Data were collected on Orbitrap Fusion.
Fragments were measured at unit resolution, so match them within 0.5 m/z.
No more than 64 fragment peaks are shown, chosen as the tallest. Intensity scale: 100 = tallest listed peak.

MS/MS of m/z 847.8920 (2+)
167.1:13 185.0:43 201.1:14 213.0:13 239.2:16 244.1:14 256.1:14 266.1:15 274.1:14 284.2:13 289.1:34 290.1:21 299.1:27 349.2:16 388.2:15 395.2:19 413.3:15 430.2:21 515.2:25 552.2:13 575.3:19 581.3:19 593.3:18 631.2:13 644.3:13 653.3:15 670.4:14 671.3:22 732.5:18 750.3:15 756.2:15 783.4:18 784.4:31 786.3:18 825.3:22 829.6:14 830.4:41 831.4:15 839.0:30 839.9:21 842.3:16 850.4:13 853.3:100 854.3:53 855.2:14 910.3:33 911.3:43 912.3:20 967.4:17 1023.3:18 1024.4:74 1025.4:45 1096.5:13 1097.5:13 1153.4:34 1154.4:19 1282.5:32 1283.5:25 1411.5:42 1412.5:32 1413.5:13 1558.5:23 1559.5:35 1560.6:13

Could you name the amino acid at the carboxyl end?
Arginine, symbol R.

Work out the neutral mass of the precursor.
It comes to 1693.769 Da, via (m/z − 1.00728) × 2.

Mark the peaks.
185.0 -> y1, 430.2 -> y4, 593.3 -> y5, 756.2 -> y6, 853.3 -> y7, 967.4 -> y8, 1024.4 -> y9, 1153.4 -> y10, 1282.5 -> y11, 1411.5 -> y12, 1558.5 -> y13, 284.2 -> b2, 671.3 -> b5, 842.3 -> b7, 167.1 -> y1-H2O, 266.1 -> b2-H2O, 395.2 -> b3-H2O, 653.3 -> b5-H2O, 825.3 -> b7-NH3, 256.1 -> y2 or a2, 839.0 -> precursor-H2O(2+), 854.3 -> y7+i, 1025.4 -> y9+i, 1154.4 -> y10+i, 1283.5 -> y11+i, 1412.5 -> y12+i

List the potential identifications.
- K[Label:13C(6)15N(2)]FEEEGNPYYSSAR[Label:13C(6)15N(4)] (prob. 99%)